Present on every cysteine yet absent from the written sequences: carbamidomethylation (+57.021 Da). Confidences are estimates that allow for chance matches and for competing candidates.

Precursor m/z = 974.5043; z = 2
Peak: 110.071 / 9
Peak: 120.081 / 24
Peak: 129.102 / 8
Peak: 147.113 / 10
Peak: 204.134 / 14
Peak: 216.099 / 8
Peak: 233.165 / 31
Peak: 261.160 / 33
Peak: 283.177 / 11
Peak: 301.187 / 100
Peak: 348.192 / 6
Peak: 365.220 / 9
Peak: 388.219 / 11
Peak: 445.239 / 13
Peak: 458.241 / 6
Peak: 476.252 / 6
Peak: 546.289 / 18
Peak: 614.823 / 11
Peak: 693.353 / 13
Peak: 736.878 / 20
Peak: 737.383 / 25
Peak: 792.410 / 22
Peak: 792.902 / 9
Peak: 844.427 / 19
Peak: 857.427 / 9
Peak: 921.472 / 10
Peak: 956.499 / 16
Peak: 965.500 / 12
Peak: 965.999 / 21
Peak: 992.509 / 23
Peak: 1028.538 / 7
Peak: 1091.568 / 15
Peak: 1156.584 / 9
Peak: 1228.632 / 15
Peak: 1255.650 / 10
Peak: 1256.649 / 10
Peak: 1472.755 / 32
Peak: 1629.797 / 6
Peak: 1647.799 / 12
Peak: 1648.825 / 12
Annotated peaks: 147.11 y1 +K, 204.13 y2 +G, 301.19 y3 +P, 388.22 y4 +S, 445.24 y5 +G, 546.29 y6 +T, 693.35 y7 +F, 921.47 y9 +EV, 992.51 y10 +A, 1091.57 y11 +V, 1228.63 y12 +H, 614.82 y12++, 1472.76 y14 +PF, 736.88 y14++, 844.43 y16++ +SQ, 261.16 b2 +FL, 348.19 b3 +S, 476.25 b4 +Q, 857.43 b7 +PFH, 956.50 b8 +V, 1156.58 b10 +AE, 1255.65 b11 +V, 1647.80 b15, 129.10 y1-H2O, 283.18 y3-H2O, 458.24 b4-H2O, 1629.80 b15-H2O, 233.17 a2, 965.50 precursor-H2O++, 966.00 precursor-NH3++, 216.10 int. SQ, 110.07 imm. H, 120.08 imm. F, 737.38 y14++ isotope, 1256.65 b11 isotope
Match: FLSQPFHVAEVFTGSPGK (confidence 0.99)
Modifications: none | Chemical formula: C92H134N22O25 | Calculated monoisotopic mass: 1946.9890 Da | Error: +2.6 ppm | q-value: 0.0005 | Protein match: ATP synthase subunit beta 1 (atpD1, Q2STE9) | Protein positions: 403-420 | Measured neutral mass: 1946.994 Da

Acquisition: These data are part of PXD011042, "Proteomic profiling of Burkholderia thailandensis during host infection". Species in the dataset: Homo sapiens and Burkholderia thailandensis. Enzymatic digestion was performed using trypsin. For these measurements the instrument was Q Exactive.